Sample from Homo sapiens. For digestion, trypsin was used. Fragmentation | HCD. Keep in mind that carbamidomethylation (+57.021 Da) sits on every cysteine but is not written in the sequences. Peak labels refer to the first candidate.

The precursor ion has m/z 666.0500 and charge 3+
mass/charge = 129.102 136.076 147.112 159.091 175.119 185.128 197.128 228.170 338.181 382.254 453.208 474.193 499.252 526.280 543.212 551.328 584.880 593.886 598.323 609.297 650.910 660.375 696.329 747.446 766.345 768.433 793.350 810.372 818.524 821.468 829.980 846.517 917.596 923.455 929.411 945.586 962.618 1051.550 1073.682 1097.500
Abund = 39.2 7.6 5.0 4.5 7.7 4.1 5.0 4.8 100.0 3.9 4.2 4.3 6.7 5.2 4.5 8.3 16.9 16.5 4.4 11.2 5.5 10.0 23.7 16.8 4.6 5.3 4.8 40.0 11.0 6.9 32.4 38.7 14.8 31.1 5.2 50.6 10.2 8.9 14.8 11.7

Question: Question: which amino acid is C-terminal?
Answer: Arginine, symbol R.

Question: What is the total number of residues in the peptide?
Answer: Number of residues: 18.

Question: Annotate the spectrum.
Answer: 338.181 [y2], 945.586 [b9], 810.372 [y7], 846.517 [b8], 829.980 [b16++], 923.455 [y8], 696.329 [y6], 584.880 [b11-H2O++], 747.446 [b7], 593.886 [b11++], 917.596 [a9], 1073.682 [b10], 609.297 [y5], 818.524 [a8], 660.375 [parent-NH3+++], 1051.550 [y9], 551.328 [b5], 175.119 [y1], 136.076 [immonium Y], 821.468 [b16-NH3++], 650.910 [b12++], 526.280 [y9++], 197.128 [a2], 793.350 [y7-NH3], 228.170 [internal-VK], 453.208 [y3]

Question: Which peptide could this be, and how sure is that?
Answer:
1. [Gln->pyro-Glu]-QIIGRPVVVKLNSGVDYR (99%)

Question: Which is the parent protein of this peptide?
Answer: U6 snRNA-associated Sm-like protein LSm6 (LSM6, P62312), residues 14 to 31.

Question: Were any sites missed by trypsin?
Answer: It contains 1, located after K10.

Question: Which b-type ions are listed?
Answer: b5, b7, b8, b9, b10, b11, b12 and b16.